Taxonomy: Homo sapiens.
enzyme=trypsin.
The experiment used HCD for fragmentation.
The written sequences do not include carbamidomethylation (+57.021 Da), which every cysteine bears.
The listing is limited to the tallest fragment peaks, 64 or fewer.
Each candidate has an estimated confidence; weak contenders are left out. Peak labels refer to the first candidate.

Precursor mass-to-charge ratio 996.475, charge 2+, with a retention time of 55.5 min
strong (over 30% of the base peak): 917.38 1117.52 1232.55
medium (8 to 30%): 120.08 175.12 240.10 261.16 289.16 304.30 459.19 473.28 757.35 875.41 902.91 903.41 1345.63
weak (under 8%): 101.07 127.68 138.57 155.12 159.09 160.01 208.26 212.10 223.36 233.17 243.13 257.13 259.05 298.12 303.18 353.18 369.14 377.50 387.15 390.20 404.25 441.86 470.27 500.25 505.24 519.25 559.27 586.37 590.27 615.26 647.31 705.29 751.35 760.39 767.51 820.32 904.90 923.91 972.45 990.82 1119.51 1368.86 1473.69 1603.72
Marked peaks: 175.12 -> y1 +R; 303.18 -> y2 +Q; 473.28 -> y4 +GI; 586.37 -> y5 +L; 1117.52 -> y9; 559.27 -> y9++; 1232.55 -> y10 +D; 1345.63 -> y11 +L; 1473.69 -> y12 +Q; 261.16 -> b2 +FL; 390.20 -> b3 +E; 519.25 -> b4 +E; 647.31 -> b5 +Q; 760.39 -> b6 +L; 875.41 -> b7 +D; 233.17 -> a2; 243.13 -> int(LE); 369.14 -> int(EEQ-H2O); 387.15 -> int(EEQ); 101.07 -> Imm-Q; 120.08 -> Imm-F
Call: FLEEQLDPCNCLGIQR - 0.99
Modifications: only the fixed ones | Formula: C84H134N24O28S2 | Explained intensity: 49% | Precursor neutral mass: 1990.935 Da | Residues the ladder does not order: F1-L2, P8-C11, G13-I14